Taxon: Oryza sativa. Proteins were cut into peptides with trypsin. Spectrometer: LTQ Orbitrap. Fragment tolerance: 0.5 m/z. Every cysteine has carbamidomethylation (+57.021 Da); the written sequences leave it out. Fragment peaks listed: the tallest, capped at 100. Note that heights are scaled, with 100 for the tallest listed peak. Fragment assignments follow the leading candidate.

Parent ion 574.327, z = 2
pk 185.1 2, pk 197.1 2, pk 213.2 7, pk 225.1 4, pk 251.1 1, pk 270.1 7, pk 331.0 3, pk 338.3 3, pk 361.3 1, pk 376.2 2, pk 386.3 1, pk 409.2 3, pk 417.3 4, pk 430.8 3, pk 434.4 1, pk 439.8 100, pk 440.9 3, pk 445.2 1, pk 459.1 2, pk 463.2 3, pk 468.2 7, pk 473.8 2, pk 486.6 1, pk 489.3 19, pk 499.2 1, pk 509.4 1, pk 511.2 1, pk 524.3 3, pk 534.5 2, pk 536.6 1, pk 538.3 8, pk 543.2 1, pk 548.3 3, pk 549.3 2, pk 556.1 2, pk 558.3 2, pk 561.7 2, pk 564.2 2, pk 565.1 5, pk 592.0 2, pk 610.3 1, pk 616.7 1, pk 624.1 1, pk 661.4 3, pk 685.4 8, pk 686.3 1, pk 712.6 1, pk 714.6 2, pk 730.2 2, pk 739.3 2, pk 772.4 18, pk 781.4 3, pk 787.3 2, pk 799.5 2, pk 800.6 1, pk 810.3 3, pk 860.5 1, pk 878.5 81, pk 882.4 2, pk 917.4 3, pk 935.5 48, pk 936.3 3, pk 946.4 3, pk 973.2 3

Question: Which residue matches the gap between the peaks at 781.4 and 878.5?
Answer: The spacing comes out at 97.1. That corresponds to proline (P), residue mass 97.1.

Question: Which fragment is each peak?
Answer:
ion	m/z
y4+	524.3
y7+ +GSI	781.4
y8+ +P	878.5
y8++	439.8
y9++ +V	489.3
b3+ +GLV	270.1

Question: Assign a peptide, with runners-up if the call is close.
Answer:
- GLVPGSIYSVR - 99%

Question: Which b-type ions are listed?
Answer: b3.

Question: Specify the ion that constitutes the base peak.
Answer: The annotation at m/z 439.8 is y8++, which stands for the last 8 residues (PGSIYSVR), charge 2+.

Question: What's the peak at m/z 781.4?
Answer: The peak at m/z 781.4 belongs to y7+, i.e. the last 7 residues (GSIYSVR), charge 1+.